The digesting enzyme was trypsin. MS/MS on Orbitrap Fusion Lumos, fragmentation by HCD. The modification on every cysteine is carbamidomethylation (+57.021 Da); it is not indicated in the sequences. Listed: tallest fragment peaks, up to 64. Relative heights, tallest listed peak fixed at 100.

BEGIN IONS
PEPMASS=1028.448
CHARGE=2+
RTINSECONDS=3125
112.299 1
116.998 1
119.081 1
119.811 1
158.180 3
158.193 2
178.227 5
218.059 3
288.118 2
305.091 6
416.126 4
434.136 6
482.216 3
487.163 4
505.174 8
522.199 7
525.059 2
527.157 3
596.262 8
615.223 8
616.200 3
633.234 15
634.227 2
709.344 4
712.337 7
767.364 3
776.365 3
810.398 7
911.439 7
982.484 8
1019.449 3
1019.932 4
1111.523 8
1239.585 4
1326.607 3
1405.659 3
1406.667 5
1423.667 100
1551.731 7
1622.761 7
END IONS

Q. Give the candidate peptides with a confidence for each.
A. CGSEAQPSQEATTLNCFR
Chance of being right: 99%
Close rivals: none

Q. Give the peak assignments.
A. y3 = 482.216; y4 = 596.262; y5 = 709.344; y6 = 810.398; y7 = 911.439; y8 = 982.484; y9 = 1111.523; y10 = 1239.585; y11 = 1326.607; y12 = 1423.667; y12^2 = 712.337; y13 = 1551.731; y13^2 = 776.365; y14 = 1622.761; b2 = 218.059; b3 = 305.091; b4 = 434.136; b5 = 505.174; b6 = 633.234; y12-H2O = 1405.659; y13-H2O^2 = 767.364; b4-H2O = 416.126; b5-H2O = 487.163; b6-H2O = 615.223; b6-NH3 = 616.200; prec-H2O^2 = 1019.449; prec-NH3^2 = 1019.932; internal SEA = 288.118; y12-H2O isotope = 1406.667

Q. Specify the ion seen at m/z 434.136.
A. That's b4 at m/z 434.136, in other words the first 4 residues (CGSE), charge 1+.

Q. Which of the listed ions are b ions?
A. b2, b3, b4, b5 and b6.

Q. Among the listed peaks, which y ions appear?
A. y3, y4, y5, y6, y7, y8, y9, y10, y11, y12, y13 and y14.

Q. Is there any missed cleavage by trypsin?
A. No, none.